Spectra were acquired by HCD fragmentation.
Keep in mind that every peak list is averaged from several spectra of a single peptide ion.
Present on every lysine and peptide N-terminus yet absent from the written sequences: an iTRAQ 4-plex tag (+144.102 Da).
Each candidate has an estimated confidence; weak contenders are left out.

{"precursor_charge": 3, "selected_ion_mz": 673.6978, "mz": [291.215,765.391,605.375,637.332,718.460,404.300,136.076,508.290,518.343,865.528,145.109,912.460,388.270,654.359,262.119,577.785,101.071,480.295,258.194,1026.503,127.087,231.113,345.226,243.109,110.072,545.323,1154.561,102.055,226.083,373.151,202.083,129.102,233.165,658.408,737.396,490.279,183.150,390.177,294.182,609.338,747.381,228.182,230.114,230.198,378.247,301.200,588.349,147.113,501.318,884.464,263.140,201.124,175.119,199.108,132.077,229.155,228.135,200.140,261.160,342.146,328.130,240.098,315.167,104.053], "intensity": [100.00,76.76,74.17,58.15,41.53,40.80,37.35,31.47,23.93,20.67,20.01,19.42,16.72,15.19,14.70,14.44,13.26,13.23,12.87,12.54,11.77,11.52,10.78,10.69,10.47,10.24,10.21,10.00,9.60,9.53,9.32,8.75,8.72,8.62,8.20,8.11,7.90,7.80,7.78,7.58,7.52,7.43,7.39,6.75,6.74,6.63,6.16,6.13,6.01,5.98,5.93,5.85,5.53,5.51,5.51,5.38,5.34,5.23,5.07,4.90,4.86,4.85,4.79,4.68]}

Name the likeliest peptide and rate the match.
LSYEQFNQFLSNIK (confidence 0.99)

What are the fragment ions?
101.071	imm Q
102.055	imm E
136.076	imm Y
145.109	whole tag
200.140	internal NI-CO
201.124	internal LS
202.083	internal SN
228.135	internal NI
230.198	a1
233.165	internal FL-CO
243.109	internal NQ
258.194	b1
261.160	internal FL
262.119	internal FN
291.215	y1
294.182	y4-H2O^2
315.167	internal LSN
345.226	b2
390.177	internal QFN
404.300	y2
480.295	a3
490.279	b3-H2O
501.318	y3-NH3
508.290	b3
518.343	y3
588.349	y4-NH3
605.375	y4
609.338	a4
637.332	b4
718.460	y5
737.396	a5
747.381	b5-H2O
765.391	b5
865.528	y6
884.464	a6
912.460	b6
1026.503	b7
1154.561	b8

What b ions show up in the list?
b1, b2, b3, b4, b5, b6, b7 and b8.

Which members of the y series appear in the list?
y1, y2, y3, y4, y5 and y6.

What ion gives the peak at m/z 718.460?
Identity of m/z 718.460: y5 - the last 5 residues (LSNIK), charge 1+.